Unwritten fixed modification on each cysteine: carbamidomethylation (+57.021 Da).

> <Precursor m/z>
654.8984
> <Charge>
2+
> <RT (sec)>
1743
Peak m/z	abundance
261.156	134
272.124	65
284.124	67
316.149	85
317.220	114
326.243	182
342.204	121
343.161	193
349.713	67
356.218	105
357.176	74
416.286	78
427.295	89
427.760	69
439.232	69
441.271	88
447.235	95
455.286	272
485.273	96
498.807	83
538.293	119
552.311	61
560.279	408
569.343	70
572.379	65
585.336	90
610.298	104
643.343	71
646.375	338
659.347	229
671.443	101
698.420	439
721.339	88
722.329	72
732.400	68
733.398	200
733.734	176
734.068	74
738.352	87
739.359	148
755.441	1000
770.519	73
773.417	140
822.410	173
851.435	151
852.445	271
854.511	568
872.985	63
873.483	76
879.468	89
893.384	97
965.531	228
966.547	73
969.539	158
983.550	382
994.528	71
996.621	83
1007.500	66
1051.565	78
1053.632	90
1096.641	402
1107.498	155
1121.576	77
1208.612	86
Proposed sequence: VLLEVGPGQVLGK
Posterior probability: 99%
Mods: none | Calculated mass: 1307.7813 Da | Error: +0.7 ppm | Share of listed intensity explained: 43% | Bonds covered: 7 of 12 | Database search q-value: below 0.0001 | Organism: Myxococcus xanthus | Stretches of unproven order: V1-L2, P7-Q9, L11-K13
Interpreted peaks:
ion	m/z
y8	755.441
y9	854.511
y7	698.420
y11	1096.641
y10	983.550
b4	455.286
y10-H2O	965.531
b3	326.243
internal-LEV	342.204
y3	317.220
internal-LLE	356.218
a4	427.295
y4	416.286
y9++	427.760
y7++	349.713
internal-PGQVLG	552.311
Likely interfering peptide: VDQLLQYWGGK/2 at m/z 653.84, with y3 261.156, b3 343.161, y4 447.235, y5 610.298, y6 738.352

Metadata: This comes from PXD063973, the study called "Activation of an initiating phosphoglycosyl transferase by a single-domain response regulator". The specimen is from Myxococcus xanthus DK 1622. The sample: strain: DK1622 background; material: cells. Protease used: trypsin. Fragmentation: HCD; instrument: Orbitrap Exploris 480.